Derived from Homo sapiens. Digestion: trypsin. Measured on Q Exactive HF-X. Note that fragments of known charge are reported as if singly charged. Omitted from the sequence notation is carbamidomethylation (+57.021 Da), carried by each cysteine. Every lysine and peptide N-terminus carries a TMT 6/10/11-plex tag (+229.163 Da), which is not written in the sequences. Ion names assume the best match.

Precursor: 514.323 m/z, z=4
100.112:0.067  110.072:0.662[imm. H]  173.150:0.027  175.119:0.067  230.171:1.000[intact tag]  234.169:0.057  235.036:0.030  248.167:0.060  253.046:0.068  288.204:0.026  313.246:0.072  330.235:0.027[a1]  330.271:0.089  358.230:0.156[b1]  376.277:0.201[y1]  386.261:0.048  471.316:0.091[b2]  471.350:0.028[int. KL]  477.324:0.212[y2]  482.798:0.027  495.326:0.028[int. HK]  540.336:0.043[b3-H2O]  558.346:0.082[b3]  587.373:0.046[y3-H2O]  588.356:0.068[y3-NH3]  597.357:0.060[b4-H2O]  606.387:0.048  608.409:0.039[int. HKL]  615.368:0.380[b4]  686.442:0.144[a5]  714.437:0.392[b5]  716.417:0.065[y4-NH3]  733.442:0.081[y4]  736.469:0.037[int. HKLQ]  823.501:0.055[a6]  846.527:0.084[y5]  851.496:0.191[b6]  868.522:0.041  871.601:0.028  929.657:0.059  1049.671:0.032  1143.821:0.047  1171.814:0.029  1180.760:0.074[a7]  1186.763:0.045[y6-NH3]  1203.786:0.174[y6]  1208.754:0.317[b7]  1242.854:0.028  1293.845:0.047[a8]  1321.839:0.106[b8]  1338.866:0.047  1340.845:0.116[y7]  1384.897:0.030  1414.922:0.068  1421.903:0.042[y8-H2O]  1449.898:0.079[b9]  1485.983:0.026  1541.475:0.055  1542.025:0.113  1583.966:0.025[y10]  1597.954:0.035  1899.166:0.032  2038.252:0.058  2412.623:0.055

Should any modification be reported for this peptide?
Negative.

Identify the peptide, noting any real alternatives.
1. QISGVHKLQQTK (confidence 0.99)

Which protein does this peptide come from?
Integrin beta-4 (ITGB4, P16144), residues 857 to 868.

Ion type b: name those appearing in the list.
b1, b2, b3, b4, b5, b6, b7, b8 and b9.